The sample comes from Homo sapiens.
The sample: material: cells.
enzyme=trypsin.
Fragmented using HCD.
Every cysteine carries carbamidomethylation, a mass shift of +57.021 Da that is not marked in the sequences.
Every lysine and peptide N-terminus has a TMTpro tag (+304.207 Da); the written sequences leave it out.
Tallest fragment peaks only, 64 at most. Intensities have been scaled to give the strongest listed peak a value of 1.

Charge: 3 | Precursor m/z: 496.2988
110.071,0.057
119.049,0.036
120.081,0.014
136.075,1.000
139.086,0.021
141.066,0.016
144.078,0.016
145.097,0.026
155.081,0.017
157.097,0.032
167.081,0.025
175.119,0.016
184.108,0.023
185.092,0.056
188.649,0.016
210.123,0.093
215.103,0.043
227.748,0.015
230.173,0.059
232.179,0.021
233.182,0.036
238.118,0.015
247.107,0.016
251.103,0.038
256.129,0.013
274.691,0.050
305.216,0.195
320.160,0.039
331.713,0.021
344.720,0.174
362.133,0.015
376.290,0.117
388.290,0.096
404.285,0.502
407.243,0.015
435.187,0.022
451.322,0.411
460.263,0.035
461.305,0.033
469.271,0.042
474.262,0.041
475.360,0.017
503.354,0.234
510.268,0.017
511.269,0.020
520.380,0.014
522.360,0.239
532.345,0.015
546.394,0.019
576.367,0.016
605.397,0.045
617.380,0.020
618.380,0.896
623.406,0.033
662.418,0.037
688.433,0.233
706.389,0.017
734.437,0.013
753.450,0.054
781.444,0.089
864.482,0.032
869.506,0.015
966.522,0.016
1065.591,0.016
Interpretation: VVDYT[Dehydrated]TAK (leaning, 70%); or VVDYTT[Dehydrated]AK (doubtful, 20%)
The fragments leave the site open.
From protein: Ras-related protein Rab-1A (RAB1A, P62820)
Fragment annotation under the best match: 136.075: Y immonium | 157.097: int T[Dehydrated]T-CO | 167.081: int T[Dehydrated]T-H2O | 185.092: int T[Dehydrated]T | 215.103: int VD | 238.118: int T[Dehydrated]TA-H2O | 247.107: int YT[Dehydrated] | 256.129: int T[Dehydrated]TA | 305.216: whole tag | 344.720: y4-H2O(2+) | 362.133: int DYT[Dehydrated] | 376.290: a1 | 404.285: b1 | 451.322: y1 | 475.360: a2 | 503.354: b2 | 522.360: y2 | 605.397: y3-H2O | 618.380: b3 | 623.406: y3 | 688.433: y4-H2O | 753.450: a4 | 781.444: b4 | 864.482: b5 | 869.506: y5 | 966.522: y6-H2O | 1065.591: y7-H2O